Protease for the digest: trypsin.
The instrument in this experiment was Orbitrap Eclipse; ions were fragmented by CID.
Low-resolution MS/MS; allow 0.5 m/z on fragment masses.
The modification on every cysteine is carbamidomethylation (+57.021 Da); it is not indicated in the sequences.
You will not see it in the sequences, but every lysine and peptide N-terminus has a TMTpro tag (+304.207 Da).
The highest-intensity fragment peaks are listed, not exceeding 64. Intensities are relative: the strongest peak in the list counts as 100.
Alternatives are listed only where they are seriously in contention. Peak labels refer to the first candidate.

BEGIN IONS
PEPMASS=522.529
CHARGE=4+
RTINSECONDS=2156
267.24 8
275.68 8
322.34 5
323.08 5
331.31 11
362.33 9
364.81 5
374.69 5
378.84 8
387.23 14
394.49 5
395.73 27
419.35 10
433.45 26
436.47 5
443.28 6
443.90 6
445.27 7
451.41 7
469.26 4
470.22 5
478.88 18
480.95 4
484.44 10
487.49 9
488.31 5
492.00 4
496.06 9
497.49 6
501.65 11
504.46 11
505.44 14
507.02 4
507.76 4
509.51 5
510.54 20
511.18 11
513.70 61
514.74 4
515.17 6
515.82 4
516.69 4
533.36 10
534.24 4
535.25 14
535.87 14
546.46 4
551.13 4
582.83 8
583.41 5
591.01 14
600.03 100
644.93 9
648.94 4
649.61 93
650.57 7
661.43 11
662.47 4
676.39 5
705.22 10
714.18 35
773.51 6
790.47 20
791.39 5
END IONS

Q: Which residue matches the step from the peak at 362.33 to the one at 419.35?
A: The distance between the peaks is 57.02, which fits the residue mass of glycine (G), 57.02.

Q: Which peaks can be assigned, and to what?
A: [(600.03, "y7²⁺"), (649.61, "y8²⁺"), (714.18, "y9²⁺"), (433.45, "y8³⁺ or y1-H2O"), (790.47, "b5"), (478.88, "y5²⁺"), (591.01, "y7-H2O²⁺"), (535.25, "y6²⁺"), (505.44, "a3"), (661.43, "b4"), (419.35, "b2"), (533.36, "b3"), (362.33, "b1"), (451.41, "y1"), (791.39, "b5+i"), (662.47, "b4+i"), (534.24, "b3+i")]

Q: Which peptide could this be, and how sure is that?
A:
* GGNQEVEIAHCHK, probability 99%

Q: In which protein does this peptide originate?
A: cAMP-dependent protein kinase type II-alpha regulatory subunit (Prkar2a, P12367), residues 317 to 329.

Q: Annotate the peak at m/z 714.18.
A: It is y9²⁺ at m/z 714.18: the last 9 residues (EVEIAHCHK), charge 2+.

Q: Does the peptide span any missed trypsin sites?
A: The peptide contains none.

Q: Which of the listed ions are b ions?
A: b1, b2, b3, b4 and b5.